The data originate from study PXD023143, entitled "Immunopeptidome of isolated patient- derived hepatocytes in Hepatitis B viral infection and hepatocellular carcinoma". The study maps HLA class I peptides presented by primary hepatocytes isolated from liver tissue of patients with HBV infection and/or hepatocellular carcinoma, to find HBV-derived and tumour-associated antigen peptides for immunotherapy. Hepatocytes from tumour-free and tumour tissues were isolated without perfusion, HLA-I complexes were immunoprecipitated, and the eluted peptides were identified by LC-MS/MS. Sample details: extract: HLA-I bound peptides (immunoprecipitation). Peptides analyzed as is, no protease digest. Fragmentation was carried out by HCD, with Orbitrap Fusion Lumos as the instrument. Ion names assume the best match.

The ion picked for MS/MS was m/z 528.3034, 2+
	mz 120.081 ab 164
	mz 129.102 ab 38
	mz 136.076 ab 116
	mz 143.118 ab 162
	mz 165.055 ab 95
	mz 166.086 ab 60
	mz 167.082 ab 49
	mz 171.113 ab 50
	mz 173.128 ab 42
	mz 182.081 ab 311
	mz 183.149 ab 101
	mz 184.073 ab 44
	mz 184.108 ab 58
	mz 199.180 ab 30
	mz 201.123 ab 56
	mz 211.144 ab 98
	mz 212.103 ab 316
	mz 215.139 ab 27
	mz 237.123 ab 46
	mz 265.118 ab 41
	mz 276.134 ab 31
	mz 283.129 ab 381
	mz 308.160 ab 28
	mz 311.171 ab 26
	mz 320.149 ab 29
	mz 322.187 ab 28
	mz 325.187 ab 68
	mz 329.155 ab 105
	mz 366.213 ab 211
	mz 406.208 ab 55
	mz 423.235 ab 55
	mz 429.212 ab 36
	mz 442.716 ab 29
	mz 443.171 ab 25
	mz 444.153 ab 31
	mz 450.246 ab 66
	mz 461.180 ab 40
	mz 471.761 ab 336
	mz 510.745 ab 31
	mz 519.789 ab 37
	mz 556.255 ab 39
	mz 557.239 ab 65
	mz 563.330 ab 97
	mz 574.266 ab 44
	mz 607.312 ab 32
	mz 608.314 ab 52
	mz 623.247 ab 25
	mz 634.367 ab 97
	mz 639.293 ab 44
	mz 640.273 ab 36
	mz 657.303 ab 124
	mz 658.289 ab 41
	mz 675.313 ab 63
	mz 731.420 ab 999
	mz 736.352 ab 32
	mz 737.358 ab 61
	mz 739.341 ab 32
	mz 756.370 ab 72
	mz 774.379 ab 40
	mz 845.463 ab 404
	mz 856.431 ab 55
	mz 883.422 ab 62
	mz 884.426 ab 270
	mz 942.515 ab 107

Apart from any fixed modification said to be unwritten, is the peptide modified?
No modification to report.

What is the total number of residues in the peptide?
The peptide is 9 residues long.

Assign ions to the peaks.
166.086  y1 +F
322.187  y2 +R
450.246  y3 +Q
563.330  y4 +L
634.367  y5 +A
731.420  y6 +P
366.213  y6++
845.463  y7 +N
423.235  y7++
942.515  y8 +P
471.761  y8++
211.144  b2 +LP
325.187  b3 +N
308.160  b3-NH3
183.149  a2
519.789  p-NH3++
184.108  internal-PN-CO
212.103  internal-PN
120.081  Imm-F

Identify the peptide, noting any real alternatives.
LPNPALQRF [0.99]

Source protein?
Cytochrome P450 1A2 (CYP1A2, P05177), residues 245 to 253.

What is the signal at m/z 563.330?
m/z 563.330 is identified as y4, representing the last 4 residues (LQRF), charge 1+.

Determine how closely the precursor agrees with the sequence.
From the calculated m/z, 528.3035, an error of -0.1 ppm follows.